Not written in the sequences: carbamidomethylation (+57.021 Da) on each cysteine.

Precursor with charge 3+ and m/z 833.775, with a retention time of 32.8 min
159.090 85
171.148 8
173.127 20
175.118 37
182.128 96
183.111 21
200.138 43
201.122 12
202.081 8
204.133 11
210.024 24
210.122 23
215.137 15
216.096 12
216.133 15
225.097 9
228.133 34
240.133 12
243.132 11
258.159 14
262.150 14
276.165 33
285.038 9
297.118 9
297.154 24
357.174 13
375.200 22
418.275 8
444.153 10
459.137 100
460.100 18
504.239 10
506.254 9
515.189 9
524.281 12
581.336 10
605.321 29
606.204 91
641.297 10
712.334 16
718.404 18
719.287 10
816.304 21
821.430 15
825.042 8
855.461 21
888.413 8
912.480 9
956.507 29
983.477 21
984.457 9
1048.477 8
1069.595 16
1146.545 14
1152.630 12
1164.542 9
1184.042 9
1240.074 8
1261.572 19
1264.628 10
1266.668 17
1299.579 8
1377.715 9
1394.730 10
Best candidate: SKKENLIEVQNM(+15.99)ITHLVTETR
Est. probability: 0.90
Runners-up: -
Matched intensity: 23%
Cleavages seen: 9 of 20
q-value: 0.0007
Source protein: ABM domain-containing protein (Fjoh_4618, A5FB01)
Species: Flavobacterium johnsoniae
Residues whose order the peaks leave open: S1-K2, K3-M12, T18-E19
Ions assigned:
175.118,y_1 +R
276.165,y_2 +T
506.254,y_4 +TE
605.321,y_5 +V
718.404,y_6 +L
855.461,y_7 +H
956.507,y_8 +T
1069.595,y_9 +I
216.133,b_2 +SK
1152.630,y_10-CH4SO
1394.730,y_12-CH4SO
228.133,b_4-H2O 2+
1266.668,b_11-NH3
357.174,int(ENL)

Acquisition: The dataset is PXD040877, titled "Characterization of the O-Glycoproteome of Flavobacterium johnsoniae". The sample was sourced from Flavobacterium johnsoniae UW101. Experimental condition: strain: UW101; material: soluble fraction; extract: SDS-PAGE gel bands, trypsin digest. Proteolytic enzyme: trypsin. MS instrument: Orbitrap Fusion Lumos.